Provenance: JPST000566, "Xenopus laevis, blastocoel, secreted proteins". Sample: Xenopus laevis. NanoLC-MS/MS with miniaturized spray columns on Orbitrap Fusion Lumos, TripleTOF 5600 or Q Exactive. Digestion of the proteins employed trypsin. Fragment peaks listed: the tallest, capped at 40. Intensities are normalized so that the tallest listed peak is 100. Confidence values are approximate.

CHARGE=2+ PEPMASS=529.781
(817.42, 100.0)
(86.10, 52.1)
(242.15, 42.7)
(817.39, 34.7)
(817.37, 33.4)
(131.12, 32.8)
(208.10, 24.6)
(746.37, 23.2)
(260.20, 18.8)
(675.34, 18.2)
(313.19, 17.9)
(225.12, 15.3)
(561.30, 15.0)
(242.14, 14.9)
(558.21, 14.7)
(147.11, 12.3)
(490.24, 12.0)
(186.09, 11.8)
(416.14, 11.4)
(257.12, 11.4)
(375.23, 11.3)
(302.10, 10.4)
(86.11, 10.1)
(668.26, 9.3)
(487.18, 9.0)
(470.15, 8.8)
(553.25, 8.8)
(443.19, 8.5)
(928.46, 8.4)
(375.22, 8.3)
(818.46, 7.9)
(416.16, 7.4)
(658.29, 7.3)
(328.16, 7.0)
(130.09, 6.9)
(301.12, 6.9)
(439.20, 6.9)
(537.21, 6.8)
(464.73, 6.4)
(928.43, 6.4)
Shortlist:
- LQAANADDIK, 99%
Mods: none | Elemental formula: C44H75N13O17 | Calculated mass: 1057.5404 Da | Intensity explained: 52% | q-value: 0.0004 | Neutral mass: 1057.547 Da | Residues whose order the peaks leave open: L1-Q2
Matched peaks:
mz,ion
147.11,y(1)
260.20,y(2)
375.22,y(3)
490.24,y(4)
561.30,y(5)
675.34,y(6)
746.37,y(7)
817.39,y(8)
242.15,b(2)
313.19,b(3)
130.09,y(1)-NH3
658.29,y(6)-NH3
928.43,y(9)-NH3
464.73,y(9)-NH3²⁺
225.12,b(2)-NH3
186.09,internal-AN
257.12,internal-AAN
301.12,internal-NAD
302.10,internal-ADD
328.16,internal-AANA
416.14,internal-NADD
86.10,imm(L/I)